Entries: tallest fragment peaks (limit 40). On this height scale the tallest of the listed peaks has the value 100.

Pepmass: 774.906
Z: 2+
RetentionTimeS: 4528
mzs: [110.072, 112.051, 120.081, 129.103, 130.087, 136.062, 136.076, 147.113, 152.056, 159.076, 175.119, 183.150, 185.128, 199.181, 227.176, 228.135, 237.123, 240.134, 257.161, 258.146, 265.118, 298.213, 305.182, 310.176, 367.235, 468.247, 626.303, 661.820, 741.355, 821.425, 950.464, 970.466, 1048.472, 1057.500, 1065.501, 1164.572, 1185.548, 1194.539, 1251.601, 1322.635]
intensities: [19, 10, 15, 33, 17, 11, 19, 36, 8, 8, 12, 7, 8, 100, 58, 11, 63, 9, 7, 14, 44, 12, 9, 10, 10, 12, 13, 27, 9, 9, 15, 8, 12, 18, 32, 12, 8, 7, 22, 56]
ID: LIASVDEFRNEQK, probability 99%
Calculated mass: 1547.7944 Da
Backbone bonds with an ion: 7 of 12
Protein: N-acyl-aliphatic-L-amino acid amidohydrolase (C06A6.4, Q5WRS4)
Location: 217-229
Protein's organism: Caenorhabditis elegans
Observed mass: 1547.797 Da
Order not shown by the fragments: F8-Q12
Peaks accounted for:
y1+: 147.113
y6+: 821.425
y7+: 950.464
y8+: 1065.501
y9+: 1164.572
y10+: 1251.601
y10++: 626.303
y11+: 1322.635
y11++: 661.820
b2+: 227.176
b3+: 298.213
y1-H2O+: 129.103
y1-NH3+: 130.087
y2-H2O+: 257.161
y2-NH3+: 258.146
y8-NH3+: 1048.472
b4-H2O+: 367.235
a2+: 199.181
internal AS: 159.076
internal IA: 185.128
Imm-F: 120.081

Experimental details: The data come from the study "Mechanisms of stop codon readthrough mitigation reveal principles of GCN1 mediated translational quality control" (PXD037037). Species in the dataset: Caenorhabditis elegans and Homo sapiens. Proteolysis was carried out with trypsin. Mass spectrometer: Q Exactive HF. Fragmentation method: HCD.